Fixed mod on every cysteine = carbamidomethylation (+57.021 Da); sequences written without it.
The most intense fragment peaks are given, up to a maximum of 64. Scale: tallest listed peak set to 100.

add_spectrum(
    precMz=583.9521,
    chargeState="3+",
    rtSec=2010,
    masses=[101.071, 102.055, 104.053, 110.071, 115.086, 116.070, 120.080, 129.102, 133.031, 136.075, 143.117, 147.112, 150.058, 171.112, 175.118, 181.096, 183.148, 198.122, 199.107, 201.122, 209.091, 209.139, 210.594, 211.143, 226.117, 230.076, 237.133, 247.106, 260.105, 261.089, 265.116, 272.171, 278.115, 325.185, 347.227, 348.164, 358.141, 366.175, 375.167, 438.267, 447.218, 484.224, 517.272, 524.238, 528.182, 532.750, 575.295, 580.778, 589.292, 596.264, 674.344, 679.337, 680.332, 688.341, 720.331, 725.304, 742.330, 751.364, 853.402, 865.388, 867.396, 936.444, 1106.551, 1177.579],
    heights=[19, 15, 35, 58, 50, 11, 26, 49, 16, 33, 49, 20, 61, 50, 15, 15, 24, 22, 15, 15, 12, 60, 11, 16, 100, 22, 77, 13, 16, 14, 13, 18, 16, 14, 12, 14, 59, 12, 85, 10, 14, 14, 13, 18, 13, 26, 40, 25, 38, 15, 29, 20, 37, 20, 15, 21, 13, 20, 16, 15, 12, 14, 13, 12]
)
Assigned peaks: y1 +M = 150.058; y2 +Q = 278.115; y3 +P = 375.167; b2 +HV = 237.133; b3 +E = 366.175; b5 +TE = 596.264; b6 +E = 725.304; b7 +K = 853.402; b8++ +N = 484.224; b9++ +P = 532.750; b10 +L = 1177.579; b10++ = 589.292; b12++ +PT = 688.341; y2-H2O = 260.105; y2-NH3 = 261.089; y3-NH3 = 358.141; b3-H2O = 348.164; b9-NH3++ = 524.238; b10-NH3++ = 580.778; b12-H2O++ = 679.337; a2 = 209.139; int PT-CO = 171.112; int PT-H2O = 181.096; int PL-CO = 183.148; int PQ-CO = 198.122; int PT = 199.107; int PL = 211.143; int PQ = 226.117; int NPL = 325.185; Imm-Q = 101.071; Imm-E = 102.055; Imm-M = 104.053; Imm-H = 110.071
Best hit: HVETEEKNPLPTPQM
Estimated probability: 99%
Elemental formula: C75H120N20O26S
Calculated mass: 1748.8403 Da
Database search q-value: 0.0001
Precursor neutral mass: 1748.834 Da
Cleavage: one end was not made by the enzyme
Order not fixed by the main ion series: H1-V2, T4-E5, P11-T12

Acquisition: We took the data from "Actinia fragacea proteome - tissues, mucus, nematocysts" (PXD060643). Source organism: Actinia fragacea. SDT lysis with sonication (tissues homogenised), FASP with trypsin digestion, C18 desalting; nano-LC-MS/MS on PepMap C18 column, Q Exactive HF, positive mode, data-dependent top-15 acquisition. The sample: extract: SDT buffer protein extract, trypsin digest. The digesting enzyme was trypsin. Spectra from Q Exactive HF, fragmentation method HCD.